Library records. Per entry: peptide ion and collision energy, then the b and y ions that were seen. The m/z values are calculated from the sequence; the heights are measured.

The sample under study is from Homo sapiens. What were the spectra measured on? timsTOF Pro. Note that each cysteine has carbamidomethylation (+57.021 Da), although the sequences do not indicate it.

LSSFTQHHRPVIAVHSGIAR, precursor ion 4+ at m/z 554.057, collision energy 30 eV
320.6799	76.5 [y6^2]
359.2401	30.3 [y3]
401.1981	31.2 [b7^2]
405.7327	29.1 [y8^2]
416.2616	44.4 [y4]
462.2747	47.9 [y9^2]
503.2936	100.0 [y5]
560.3353	39.7 [y11^2]
596.3045	39.7 [b10^2]
638.3859	80.3 [y12^2]
640.3525	62.8 [y6]
645.8387	14.1 [b11^2]
702.3807	41.5 [b12^2]
706.9153	56.4 [y13^2]
737.8993	44.4 [b13^2]
739.4210	26.1 [y7]
775.4448	40.6 [y14^2]
787.4335	47.0 [b14^2]
801.3890	22.6 [b7]
810.4581	27.3 [y8]
839.4741	23.1 [y15^2]
889.9979	61.5 [y16^2]
923.5421	34.6 [y9]
927.9897	41.5 [b17^2]
1094.5490	10.3 [b9]
1119.6633	17.5 [y11]

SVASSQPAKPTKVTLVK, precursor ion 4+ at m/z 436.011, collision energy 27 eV
246.1812	31.2 [y2]
258.1448	51.8 [b3]
359.2653	34.7 [y3]
443.2920	52.9 [y8^2]
460.3130	38.2 [y4]
507.3395	64.7 [y9^2]
542.8581	69.4 [y10^2]
559.3813	47.1 [y5]
591.3845	100.0 [y11^2]
657.3203	52.9 [b7]
698.9297	41.8 [y13^2]
788.5240	23.5 [y7]
885.5768	54.7 [y8]
1013.6718	18.2 [y9]
1181.7616	14.7 [y11]

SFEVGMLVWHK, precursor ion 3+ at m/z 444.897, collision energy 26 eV
284.1717	38.5 [y2]
470.2510	100.0 [y3]
569.3195	34.4 [y4]
682.4035	27.7 [y5]
813.4440	51.4 [y6]
870.4655	48.0 [y7]

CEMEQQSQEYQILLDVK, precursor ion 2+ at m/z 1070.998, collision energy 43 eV
246.1812	100.0 [y2]
290.0805	71.3 [b2]
361.2082	87.2 [y3]
421.1210	36.8 [b3]
474.2922	91.8 [y4]
550.1636	38.0 [b4]
587.3763	68.4 [y5]
678.2222	54.4 [b5]
700.4603	69.0 [y6]
806.2808	32.2 [b6]
828.5189	6.4 [y7]
893.3128	25.1 [b7]
991.5823	61.4 [y8]
1120.6249	5.8 [y9]
1150.4139	42.1 [b9]
1248.6835	13.5 [y10]
1313.4773	35.7 [b10]
1441.5359	32.7 [b11]

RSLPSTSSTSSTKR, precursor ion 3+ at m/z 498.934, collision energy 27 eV
491.2936	100.0 [y4]
578.3256	70.1 [y5]
679.3734	72.7 [y6]
729.3890	29.9 [b7]
853.4374	16.9 [y8]

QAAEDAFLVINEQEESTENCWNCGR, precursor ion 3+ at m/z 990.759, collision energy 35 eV
346.6503	80.9 [y5^2]
392.1711	64.9 [y3]
400.1827	39.7 [b4]
483.6871	48.9 [y7^2]
506.2140	57.3 [y4]
548.2084	42.7 [y8^2]
586.2467	46.6 [b6]
598.7322	54.2 [y9^2]
642.2482	41.2 [y10^2]
692.2933	85.5 [y5]
733.3151	13.7 [b7]
771.2908	87.8 [y12^2]
835.3201	73.3 [y13^2]
846.3992	85.5 [b8]
852.3240	48.1 [y6]
945.4677	74.0 [b9]
956.8629	48.9 [y15^2]
966.3669	100.0 [y7]
1013.4049	77.1 [y16^2]
1058.5516	49.6 [b10]
1095.4094	48.1 [y8]
1172.5946	63.4 [b11]
1196.4572	57.3 [y9]
1283.4891	40.5 [y10]
1412.5317	58.8 [y11]
1429.6958	44.3 [b13]

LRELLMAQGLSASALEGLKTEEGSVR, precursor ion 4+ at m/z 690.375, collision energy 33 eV
274.1874	5.9 [y2]
399.2350	12.8 [b3]
414.2440	34.7 [b7^2]
418.2408	23.4 [y4]
506.7841	37.2 [b9^2]
512.3191	40.6 [b4]
538.2908	39.1 [y10^2]
547.2834	23.8 [y5]
563.3260	28.4 [b10^2]
602.8120	25.9 [y11^2]
606.8421	5.9 [b11^2]
625.4032	100.0 [b5]
642.3607	16.6 [b12^2]
659.3541	34.1 [y12^2]
676.3260	17.5 [y6]
694.8726	27.2 [y13^2]
738.3887	21.6 [y14^2]
756.4437	21.9 [b6]
773.9072	19.4 [y15^2]
777.3737	21.9 [y7]
817.4232	74.1 [y16^2]
827.4808	6.2 [b7]
842.4586	31.9 [b16^2]
873.9653	27.2 [y17^2]
902.4760	53.4 [y18^2]
905.4687	16.6 [y8]
955.5394	16.9 [b8]
1012.5608	32.5 [b9]
1075.5742	14.7 [y10]
1204.6168	11.2 [y11]
1212.6769	9.1 [b11]
1317.7009	17.5 [y12]
1475.7700	19.1 [y14]

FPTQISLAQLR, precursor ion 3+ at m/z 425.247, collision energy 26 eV
474.2347	58.6 [b4]
487.2987	100.0 [y4]
600.3828	48.9 [y5]
674.3508	55.6 [b6]
687.4148	81.2 [y6]

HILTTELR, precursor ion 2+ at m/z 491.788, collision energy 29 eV
251.1503	16.2 [b2]
288.2030	20.9 [y2]
364.2343	17.5 [b3]
417.2456	8.4 [y3]
465.2820	18.1 [b4]
518.2933	32.8 [y4]
566.3297	11.2 [b5]
619.3409	25.0 [y5]
695.3723	16.8 [b6]
732.4250	100.0 [y6]
808.4564	3.6 [b7]
845.5091	42.7 [y7]

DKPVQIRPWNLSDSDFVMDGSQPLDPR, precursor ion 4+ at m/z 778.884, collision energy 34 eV
272.1717	31.4 [y2]
387.1987	36.5 [y3]
492.7409	61.0 [y9^2]
597.3355	100.0 [y5]
681.3930	44.7 [b6]
725.3940	32.7 [y6]
812.4261	39.6 [y7]
869.4476	59.1 [y8]
876.4392	48.4 [b15^2]
949.9734	55.3 [b16^2]
984.4745	71.0 [y9]
999.5076	56.6 [b17^2]
1065.0278	44.0 [b18^2]
1115.5150	19.5 [y10]
1194.5681	6.3 [b21^2]

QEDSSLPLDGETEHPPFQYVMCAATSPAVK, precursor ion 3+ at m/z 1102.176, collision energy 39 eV
414.2711	48.6 [y4]
547.1995	42.2 [b5]
660.2835	42.2 [b6]
673.3879	83.5 [y7]
870.4203	60.5 [b8]
952.4633	100.0 [y17^2]
1323.1223	74.3 [y24^2]

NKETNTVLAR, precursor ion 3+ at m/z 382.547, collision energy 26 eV
246.1561	21.1 [y2]
344.6667	78.5 [b6^2]
359.2401	100.0 [y3]
372.1878	36.4 [b3]
458.3085	47.9 [y4]
473.2354	39.2 [b4]
559.3562	68.4 [y5]
587.2784	34.9 [b5]
688.3260	26.3 [b6]

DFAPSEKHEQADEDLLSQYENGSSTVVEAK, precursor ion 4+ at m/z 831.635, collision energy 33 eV
147.1128	6.3 [y1]
334.1397	65.7 [b3]
347.1925	53.9 [y3]
446.2609	44.8 [y4]
646.3770	61.5 [y6]
733.4091	36.4 [y7]
800.3315	64.4 [b14^2]
820.4411	34.3 [y8]
856.8735	100.0 [b15^2]
877.4625	19.6 [y9]
913.4156	94.4 [b16^2]
991.5055	62.3 [y10]
1020.9609	59.4 [b18^2]
1102.4926	36.4 [b19^2]
1120.5481	35.7 [y11]
1167.0138	83.2 [b20^2]